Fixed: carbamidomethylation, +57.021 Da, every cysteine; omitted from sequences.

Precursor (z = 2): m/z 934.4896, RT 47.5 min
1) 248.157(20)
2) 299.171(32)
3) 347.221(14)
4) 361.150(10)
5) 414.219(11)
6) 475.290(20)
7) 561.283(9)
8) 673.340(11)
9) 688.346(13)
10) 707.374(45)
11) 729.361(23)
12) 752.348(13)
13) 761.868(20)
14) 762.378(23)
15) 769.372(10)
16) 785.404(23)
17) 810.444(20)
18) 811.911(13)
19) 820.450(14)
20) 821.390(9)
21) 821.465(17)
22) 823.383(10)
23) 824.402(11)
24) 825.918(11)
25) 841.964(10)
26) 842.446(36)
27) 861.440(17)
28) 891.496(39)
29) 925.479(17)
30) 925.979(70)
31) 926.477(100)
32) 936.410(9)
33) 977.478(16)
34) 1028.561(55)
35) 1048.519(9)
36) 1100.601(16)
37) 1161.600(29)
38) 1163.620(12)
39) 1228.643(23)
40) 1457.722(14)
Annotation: 926.477 = prec-NH3++ 13C; 925.979 = prec-NH3++; 1028.561 = y9+; 707.374 = y6+; 891.496 = y8+; 299.171 = b3+; 1161.600 = b11+; 1228.643 = y11+; 785.404 = y14++; 475.290 = y4+; 248.157 = y2+; 925.479 = prec-H2O++; 861.440 = b16++; 977.478 = b9+; 820.450 = y7+; 752.348 = b7-NH3+; 688.346 = b13-H2O++; 841.964 = y15++; 769.372 = b7+; 823.383 = b8-NH3+; 1048.519 = b10+
Rank 1: ANLLNNEAHAITMQVTK (almost certain, 99%)
Molecular formula: C79H134N24O26S
Theoretical neutral mass: 1866.9622 Da
Precursor mass error: +1.3 ppm
Bond coverage: 11 of 16
Protein: ATP-dependent DNA helicase Q1 (RECQL, P46063)

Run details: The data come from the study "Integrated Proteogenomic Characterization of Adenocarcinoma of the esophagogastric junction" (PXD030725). Sample source (organism): Homo sapiens. The sample: material: esophagogastric junction tissue. Proteins were proteolysed with trypsin. The instrument used was autoflex.